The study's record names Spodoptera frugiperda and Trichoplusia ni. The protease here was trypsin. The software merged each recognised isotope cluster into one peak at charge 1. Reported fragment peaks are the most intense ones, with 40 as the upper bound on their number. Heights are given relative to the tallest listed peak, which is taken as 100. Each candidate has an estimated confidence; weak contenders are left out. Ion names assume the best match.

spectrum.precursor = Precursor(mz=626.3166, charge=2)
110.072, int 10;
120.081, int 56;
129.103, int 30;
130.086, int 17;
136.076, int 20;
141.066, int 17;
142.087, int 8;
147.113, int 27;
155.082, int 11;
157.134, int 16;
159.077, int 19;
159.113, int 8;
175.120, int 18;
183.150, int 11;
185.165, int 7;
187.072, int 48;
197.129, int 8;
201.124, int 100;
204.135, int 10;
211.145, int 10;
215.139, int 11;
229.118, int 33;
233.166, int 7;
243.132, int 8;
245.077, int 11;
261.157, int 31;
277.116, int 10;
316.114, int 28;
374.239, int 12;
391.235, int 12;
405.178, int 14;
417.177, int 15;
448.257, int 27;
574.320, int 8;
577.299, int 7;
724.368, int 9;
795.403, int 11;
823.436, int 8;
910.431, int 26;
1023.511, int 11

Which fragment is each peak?
a(2)	201.124
immonium F	120.081
int DA	187.072
b(2)	229.118
y(1)-H2O	129.103
y(4)	448.257
y(1)	147.113
y(8)	910.431
int DA-CO	159.077
y(1)-NH3	130.086
int AFEG	405.178
y(3)	391.235
y(9)	1023.511
y(7)	795.403
int GP	155.082
int FE	277.116
y(6)	724.368
y(5)	577.299

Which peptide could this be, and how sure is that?
1. DIIDAFEGPFK (confidence 0.99)

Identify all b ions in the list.
b2.

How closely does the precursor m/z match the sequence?
The deviation from the calculated m/z of 626.3164 is +0.3 ppm.